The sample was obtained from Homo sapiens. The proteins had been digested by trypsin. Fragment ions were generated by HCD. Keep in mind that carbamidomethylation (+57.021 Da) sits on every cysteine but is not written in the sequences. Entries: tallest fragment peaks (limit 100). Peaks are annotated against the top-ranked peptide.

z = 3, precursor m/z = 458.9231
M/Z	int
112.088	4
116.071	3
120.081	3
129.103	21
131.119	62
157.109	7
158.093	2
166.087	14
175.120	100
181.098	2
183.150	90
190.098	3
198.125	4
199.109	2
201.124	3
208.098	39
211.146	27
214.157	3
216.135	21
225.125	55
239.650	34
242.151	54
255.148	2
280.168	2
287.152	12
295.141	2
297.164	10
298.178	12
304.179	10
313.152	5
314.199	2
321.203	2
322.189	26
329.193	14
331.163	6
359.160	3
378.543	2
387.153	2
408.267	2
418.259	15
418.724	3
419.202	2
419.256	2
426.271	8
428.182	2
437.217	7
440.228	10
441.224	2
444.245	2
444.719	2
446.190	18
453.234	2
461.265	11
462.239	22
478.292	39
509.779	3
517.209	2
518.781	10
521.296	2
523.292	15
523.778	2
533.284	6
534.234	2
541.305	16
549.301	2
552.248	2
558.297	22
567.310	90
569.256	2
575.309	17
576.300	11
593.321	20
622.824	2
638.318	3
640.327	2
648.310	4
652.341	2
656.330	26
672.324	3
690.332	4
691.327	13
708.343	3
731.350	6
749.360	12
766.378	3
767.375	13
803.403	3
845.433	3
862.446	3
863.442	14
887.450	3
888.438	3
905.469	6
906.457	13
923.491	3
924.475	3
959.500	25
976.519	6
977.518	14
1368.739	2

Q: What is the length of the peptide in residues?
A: 11 residues long.

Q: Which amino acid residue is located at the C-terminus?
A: R = arginine.

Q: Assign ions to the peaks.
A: 175.120 (y1 +R); 478.292 (y3 +FR); 239.650 (y3^2); 593.321 (y4 +D); 297.164 (y4^2); 708.343 (y5 +D); 418.724 (y6^2 +K); 462.239 (y7^2 +S); 518.781 (y8^2 +I); 567.310 (y9^2 +P); 378.543 (y9^3); 242.151 (b2 +IQ); 157.109 (y1-H2O); 158.093 (y1-NH3); 314.199 (y2-NH3); 461.265 (y3-NH3); 575.309 (y4-H2O); 690.332 (y5-H2O); 691.327 (y5-NH3); 905.469 (y7-H2O); 906.457 (y7-NH3); 453.234 (y7-H2O^2); 509.779 (y8-H2O^2); 622.824 (y10-NH3^2); 225.125 (b2-NH3); 214.157 (a2); 183.150 (int. PI-CO); 198.125 (int. SK-H2O); 201.124 (int. IS); 211.146 (int. PI); 216.135 (int. SK); 280.168 (int. PIS-H2O); 298.178 (int. PIS); 304.179 (int. FR); 313.152 (int. SKD-H2O); 331.163 (int. SKD); 359.160 (int. KDD); 426.271 (int. PISK); 444.245 (int. ISKD); 446.190 (int. SKDD); 534.234 (int. DDFR); 541.305 (int. PISKD); 656.330 (int. PISKDD); 112.088 (Imm-R-NH3); 120.081 (Imm-F)

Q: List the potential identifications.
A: IQPISKDDFRR
Confidence: confident